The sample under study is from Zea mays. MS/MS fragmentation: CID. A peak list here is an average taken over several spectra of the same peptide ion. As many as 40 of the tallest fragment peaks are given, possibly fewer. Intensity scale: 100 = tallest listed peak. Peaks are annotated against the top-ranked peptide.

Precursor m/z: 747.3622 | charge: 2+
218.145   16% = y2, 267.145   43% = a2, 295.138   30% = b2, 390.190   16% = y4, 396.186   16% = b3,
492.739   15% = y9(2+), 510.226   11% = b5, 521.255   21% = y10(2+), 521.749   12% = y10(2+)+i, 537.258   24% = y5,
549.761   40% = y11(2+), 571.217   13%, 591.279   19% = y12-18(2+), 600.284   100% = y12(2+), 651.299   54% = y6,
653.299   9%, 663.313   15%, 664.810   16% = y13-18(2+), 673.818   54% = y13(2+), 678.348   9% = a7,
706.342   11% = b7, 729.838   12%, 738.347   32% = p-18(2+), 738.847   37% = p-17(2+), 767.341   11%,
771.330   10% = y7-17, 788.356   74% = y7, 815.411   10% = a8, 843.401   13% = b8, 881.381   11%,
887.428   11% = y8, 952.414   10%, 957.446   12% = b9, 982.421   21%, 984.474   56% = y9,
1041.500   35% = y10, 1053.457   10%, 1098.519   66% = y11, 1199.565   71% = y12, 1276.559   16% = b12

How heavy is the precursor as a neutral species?
1492.710 Da, the result of (m/z minus 1.00728) times 2.

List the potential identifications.
FFTGGPVHNFGDAK, probability 99%

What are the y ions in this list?
y2, y4, y5, y6, y7, y8, y9, y10, y11, y12 and y13.

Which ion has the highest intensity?
m/z 600.284 is y12(2+): the last 12 residues (TGGPVHNFGDAK), charge 2+.

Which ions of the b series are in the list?
b2, b3, b5, b7, b8, b9 and b12.